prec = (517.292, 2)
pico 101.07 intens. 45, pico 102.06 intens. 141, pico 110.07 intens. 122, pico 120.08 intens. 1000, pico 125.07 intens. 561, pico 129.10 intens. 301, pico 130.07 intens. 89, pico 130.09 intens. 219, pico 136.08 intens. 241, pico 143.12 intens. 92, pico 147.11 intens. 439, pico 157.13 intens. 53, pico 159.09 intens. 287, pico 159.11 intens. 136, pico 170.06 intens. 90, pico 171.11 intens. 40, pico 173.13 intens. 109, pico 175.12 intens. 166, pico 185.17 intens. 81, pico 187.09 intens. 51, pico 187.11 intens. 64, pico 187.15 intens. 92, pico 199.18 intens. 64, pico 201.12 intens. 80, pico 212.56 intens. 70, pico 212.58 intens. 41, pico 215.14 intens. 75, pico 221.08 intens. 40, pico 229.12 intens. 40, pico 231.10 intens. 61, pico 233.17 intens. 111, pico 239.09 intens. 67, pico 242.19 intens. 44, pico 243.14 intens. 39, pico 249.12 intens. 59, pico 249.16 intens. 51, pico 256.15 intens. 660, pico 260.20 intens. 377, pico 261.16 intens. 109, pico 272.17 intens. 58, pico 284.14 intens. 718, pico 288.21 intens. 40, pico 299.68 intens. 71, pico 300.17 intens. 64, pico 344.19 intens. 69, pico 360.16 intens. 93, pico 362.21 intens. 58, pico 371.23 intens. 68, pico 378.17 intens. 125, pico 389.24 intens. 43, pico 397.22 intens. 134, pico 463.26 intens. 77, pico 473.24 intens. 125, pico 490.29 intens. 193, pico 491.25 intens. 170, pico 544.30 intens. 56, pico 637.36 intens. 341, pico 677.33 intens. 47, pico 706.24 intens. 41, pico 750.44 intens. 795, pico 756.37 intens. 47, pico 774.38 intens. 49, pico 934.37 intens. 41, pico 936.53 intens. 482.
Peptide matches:
#1 PWLFTEIK	very strong, 99%
Molecular formula: C52H76N10O12
Calculated monoisotopic mass: 1032.5644 Da
Bonds covered: 7 of 7
From protein: tRNA-dihydrouridine(47) synthase [NAD(P)(+)]-like (DUS3L, Q96G46)
Protein's organism: Homo sapiens
Peak identities: 120.08 is Imm-F, 750.44 is y6, 284.14 is b2, 256.15 is a2, 936.53 is y7, 147.11 is y1, 260.20 is y2, 637.36 is y5, 129.10 is y1-H2O, 159.09 is Imm-W, 130.09 is y1-NH3, 490.29 is y4, 491.25 is int LFTE, 102.06 is Imm-E, 397.22 is b3, 378.17 is int FTE, 233.17 is int LF-CO, 261.16 is int LF, 360.16 is int FTE-H2O, 215.14 is int EI-CO, 371.23 is y3-H2O, 300.17 is int WL, 231.10 is int TE, 249.12 is int FT, 362.21 is int LFT, 272.17 is int WL-CO, 544.30 is b4, 774.38 is b6, 756.37 is b6-H2O, 242.19 is y2-H2O, 389.24 is y3, 243.14 is int EI

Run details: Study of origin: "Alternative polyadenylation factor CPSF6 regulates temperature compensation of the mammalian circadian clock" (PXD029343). The sample derives from Homo sapiens. Experimental condition: strain: U-2 OS; material: cells. Cleavage enzyme: trypsin. Instrument used: Q Exactive HF. Fragmentation used: HCD.